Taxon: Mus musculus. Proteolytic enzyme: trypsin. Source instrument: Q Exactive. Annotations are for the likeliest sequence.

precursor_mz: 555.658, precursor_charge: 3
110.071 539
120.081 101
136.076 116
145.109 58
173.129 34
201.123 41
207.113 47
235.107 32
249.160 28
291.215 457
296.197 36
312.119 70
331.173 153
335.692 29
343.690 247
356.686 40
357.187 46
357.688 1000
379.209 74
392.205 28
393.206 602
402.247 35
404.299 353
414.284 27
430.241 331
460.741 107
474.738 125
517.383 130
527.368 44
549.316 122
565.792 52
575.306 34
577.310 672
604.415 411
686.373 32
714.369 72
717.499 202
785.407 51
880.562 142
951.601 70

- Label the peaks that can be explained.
  291.22 (y1) | 404.30 (y2) | 517.38 (y3) | 604.42 (y4) | 717.50 (y5) | 880.56 (y6) | 951.60 (y7) | 331.17 (b2) | 430.24 (b3) | 577.31 (b4) | 714.37 (b5) | 357.69 (b5++) | 785.41 (b6) | 393.21 (b6++) | 474.74 (b7++) | 565.79 (b9-H2O++) | 402.25 (a3) | 549.32 (a4) | 686.37 (a5) | 173.13 (LS-CO internal) | 201.12 (LS internal) | 207.11 (AY-CO internal) | 235.11 (AY internal) | 110.07 (H immonium) | 120.08 (F immonium) | 136.08 (Y immonium) | 145.11 (intact tag)

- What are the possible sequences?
  [+144.1021]-ADVFHAYLSLLK[+144.1021]
Match confidence: confident

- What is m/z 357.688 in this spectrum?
  What appears at m/z 357.688 is b5++, namely the first 5 residues (ADVFH), charge 2+.

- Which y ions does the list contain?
  y1, y2, y3, y4, y5, y6 and y7.